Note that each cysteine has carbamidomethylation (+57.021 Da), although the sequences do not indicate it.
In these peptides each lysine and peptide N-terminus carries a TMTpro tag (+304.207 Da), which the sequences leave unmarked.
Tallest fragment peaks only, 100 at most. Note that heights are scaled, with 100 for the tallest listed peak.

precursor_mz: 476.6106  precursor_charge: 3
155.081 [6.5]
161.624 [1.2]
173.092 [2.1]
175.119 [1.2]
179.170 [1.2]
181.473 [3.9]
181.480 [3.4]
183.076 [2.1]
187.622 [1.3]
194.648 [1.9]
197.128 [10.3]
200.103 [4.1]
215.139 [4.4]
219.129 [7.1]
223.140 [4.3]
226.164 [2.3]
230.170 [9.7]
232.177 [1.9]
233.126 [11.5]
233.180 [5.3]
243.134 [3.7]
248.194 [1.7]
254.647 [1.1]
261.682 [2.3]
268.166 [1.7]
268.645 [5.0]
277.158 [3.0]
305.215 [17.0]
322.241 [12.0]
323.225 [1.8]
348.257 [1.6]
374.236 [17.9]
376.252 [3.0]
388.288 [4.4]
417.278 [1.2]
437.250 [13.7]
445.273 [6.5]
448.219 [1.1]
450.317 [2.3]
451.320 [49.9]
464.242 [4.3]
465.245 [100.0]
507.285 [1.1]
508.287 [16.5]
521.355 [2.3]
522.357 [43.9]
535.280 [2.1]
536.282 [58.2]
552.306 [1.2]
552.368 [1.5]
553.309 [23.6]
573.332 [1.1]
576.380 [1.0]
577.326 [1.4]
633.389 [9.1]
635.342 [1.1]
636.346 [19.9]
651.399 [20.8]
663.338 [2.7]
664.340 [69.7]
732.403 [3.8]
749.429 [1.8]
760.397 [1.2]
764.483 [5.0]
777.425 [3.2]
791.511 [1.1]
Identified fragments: y1 +K 451.320, y1^2 226.164, y2 +A 522.357, y2^2 261.682, y3 +E 651.399, y4 +I 764.483, b1 +C 465.245, b2 +A 536.282, b3 +Q 664.340, b4 +I 777.425, y3-H2O 633.389, y4-NH3^2 374.236, b4-NH3 760.397, a1 437.250, a2 508.287, a3 636.346, a4 749.429, internal AQ 200.103, internal IE-CO 215.139, internal IE 243.134, whole tag 305.215
Assignment: CAQIEAK (confidence 0.99)
Chemical formula: C49[13C]14H108N12[15N]4O18S
Theoretical neutral mass: 1426.8099 Da
Mass error: +0.0 ppm
Explained intensity: 73%
Observed mass: 1426.810 Da
Residues whose order the peaks leave open: none

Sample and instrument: The study covers Homo sapiens and Mus musculus. Sample conditions: run type: fraction series; material: hippocampus; tmt channels: wild type and Crbn knockout mice (4 each); fraction: 4. Peptides were generated by digestion with trypsin. The measurements used Orbitrap Eclipse as the mass spectrometer and HCD for fragmentation.